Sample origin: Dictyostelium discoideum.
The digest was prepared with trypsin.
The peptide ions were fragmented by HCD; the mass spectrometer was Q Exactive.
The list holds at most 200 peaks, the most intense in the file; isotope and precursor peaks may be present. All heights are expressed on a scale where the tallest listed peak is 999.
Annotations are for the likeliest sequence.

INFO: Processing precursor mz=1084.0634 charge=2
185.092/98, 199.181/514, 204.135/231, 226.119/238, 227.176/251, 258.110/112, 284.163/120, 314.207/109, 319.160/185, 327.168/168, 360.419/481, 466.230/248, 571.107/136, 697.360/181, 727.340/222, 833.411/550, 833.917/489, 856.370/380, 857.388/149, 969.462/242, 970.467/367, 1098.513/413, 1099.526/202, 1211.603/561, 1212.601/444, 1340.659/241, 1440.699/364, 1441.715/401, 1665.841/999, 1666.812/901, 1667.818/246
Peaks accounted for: 204.135 y2, 319.160 y3, 466.230 y4, 727.340 y6, 856.370 y7, 969.462 y8, 1098.513 y9, 1211.603 y10, 1440.699 y12, 1665.841 y14, 833.411 y14(2+), 227.176 b2, 314.207 b3, 199.181 a2, 185.092 int. SP, 226.119 int. PQ, 327.168 int. PQT, 833.917 y14(2+)+i, 1099.526 y9+i, 1212.601 y10+i
Ranked matches:
* ILSTSPQTQLEIENFFDGK (99%)
Chemical formula: C97H151N23O33
Theoretical neutral mass: 2166.0845 Da
Precursor mass error: +12.8 ppm
Explained intensity: 67%
Cleavages seen: 12 of 18
Protein: Luminal-binding protein 2 (bip2, Q8T869)
Taxon: Dictyostelium discoideum
Observed mass: 2166.112 Da